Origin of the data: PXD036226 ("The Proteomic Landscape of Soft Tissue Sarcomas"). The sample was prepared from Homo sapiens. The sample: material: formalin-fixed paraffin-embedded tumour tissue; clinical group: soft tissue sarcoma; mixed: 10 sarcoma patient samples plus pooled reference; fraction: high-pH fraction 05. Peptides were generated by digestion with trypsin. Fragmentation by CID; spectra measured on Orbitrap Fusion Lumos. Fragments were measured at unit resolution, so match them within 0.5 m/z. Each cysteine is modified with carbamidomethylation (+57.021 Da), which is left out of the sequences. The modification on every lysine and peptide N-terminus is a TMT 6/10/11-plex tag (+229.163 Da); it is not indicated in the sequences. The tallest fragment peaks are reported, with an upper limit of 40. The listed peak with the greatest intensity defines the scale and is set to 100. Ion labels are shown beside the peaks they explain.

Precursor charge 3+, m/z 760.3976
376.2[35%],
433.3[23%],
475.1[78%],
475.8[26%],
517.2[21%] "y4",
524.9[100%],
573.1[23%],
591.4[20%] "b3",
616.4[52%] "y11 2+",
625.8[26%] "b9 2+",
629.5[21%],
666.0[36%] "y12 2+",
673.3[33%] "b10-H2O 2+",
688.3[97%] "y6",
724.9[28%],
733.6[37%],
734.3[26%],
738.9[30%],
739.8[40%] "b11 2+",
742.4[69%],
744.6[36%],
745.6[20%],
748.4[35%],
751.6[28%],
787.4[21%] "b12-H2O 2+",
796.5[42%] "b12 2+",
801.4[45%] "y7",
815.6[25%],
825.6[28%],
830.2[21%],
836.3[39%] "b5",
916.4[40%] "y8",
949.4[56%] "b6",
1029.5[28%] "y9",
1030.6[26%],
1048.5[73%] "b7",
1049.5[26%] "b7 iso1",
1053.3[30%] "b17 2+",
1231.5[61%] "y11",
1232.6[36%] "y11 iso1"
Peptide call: DFVMNLVN[Deamidated]SLDIGNDNIR
Est. probability: 0.40
Neutral mass: 2278.171 Da